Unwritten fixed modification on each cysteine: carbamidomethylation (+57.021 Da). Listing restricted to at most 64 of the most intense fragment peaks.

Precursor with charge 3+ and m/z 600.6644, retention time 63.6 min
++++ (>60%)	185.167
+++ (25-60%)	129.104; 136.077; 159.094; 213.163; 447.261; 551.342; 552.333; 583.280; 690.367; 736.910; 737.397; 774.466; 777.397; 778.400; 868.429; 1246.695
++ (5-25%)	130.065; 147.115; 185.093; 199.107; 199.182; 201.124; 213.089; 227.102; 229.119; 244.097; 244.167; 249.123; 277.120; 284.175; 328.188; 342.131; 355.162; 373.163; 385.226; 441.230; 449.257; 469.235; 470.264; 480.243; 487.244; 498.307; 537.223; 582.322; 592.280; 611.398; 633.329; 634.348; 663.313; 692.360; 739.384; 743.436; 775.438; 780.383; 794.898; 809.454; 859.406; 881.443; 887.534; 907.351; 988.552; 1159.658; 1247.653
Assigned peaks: 147.115 (y1); 284.175 (y2); 385.226 (y3); 498.307 (y4); 611.398 (y5); 774.466 (y6); 887.534 (y7); 1159.658 (y10); 1246.695 (y11); 736.910 (y13++); 213.163 (b2); 328.188 (b3); 129.104 (y1-H2O); 185.167 (a2); 342.131 (internal-DPE); 136.077 (imm(Y))
Proposed peptide: VIDPESGNTLYILTHK (prob. 99%)
Chemical formula: C81H130N20O26; Precursor mass error: +13.8 ppm; Backbone bonds with an ion: 11 of 15; Taxon: Homo sapiens; Stretches of unproven order: V1-I2, P4-E5, G7-T9

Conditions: The material is from Homo sapiens. Experimental condition: strain: HK-2; material: cells. The digesting enzyme was trypsin. Recorded with HCD fragmentation (instrument: Q Exactive).